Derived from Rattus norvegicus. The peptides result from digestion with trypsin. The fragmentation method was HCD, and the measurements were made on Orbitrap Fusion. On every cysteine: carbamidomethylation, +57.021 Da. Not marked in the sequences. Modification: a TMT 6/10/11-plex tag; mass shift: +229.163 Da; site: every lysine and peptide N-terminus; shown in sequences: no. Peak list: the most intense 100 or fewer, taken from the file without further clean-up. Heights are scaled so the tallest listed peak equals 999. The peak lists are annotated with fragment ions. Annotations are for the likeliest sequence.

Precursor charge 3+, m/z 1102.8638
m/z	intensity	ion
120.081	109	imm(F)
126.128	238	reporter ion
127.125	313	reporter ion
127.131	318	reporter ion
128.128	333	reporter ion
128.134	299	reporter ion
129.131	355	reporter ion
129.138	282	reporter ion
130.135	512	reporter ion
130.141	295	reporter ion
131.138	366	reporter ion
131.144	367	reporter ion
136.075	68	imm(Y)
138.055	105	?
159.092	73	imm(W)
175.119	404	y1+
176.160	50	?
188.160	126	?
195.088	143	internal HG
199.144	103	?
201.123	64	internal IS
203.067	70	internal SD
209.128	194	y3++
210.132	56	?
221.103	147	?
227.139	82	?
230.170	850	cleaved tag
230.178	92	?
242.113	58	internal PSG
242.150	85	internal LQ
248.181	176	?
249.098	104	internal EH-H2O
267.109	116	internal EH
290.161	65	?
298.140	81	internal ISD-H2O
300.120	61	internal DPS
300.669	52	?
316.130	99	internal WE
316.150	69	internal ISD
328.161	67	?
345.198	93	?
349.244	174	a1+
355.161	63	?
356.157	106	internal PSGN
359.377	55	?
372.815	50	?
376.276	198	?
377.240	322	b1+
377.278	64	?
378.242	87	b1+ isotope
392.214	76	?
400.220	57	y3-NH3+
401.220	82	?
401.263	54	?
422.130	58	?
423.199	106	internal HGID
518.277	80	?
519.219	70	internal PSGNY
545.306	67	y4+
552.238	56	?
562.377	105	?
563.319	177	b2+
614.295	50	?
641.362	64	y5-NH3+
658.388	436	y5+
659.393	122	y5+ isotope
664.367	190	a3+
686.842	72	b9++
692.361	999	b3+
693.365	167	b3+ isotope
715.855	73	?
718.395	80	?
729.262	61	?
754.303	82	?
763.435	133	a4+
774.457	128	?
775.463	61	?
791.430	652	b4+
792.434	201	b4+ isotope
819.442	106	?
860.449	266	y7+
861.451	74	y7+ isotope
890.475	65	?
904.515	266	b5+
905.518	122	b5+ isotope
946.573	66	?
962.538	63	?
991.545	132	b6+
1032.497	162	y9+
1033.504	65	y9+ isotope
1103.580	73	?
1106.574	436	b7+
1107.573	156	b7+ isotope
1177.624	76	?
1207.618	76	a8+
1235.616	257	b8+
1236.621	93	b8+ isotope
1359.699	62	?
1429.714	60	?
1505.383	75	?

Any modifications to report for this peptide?
No modifications to list.

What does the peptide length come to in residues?
Residues: 27.

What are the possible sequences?
FWEVISDEHGIDPSGNYVGDSDLQLER
Match confidence: 99%

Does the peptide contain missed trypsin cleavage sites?
None were missed.

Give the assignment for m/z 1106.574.
m/z 1106.574, ion b7+, the first 7 residues (FWEVISD), charge 1+.

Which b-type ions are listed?
b1, b2, b3, b4, b5, b6, b7, b8 and b9.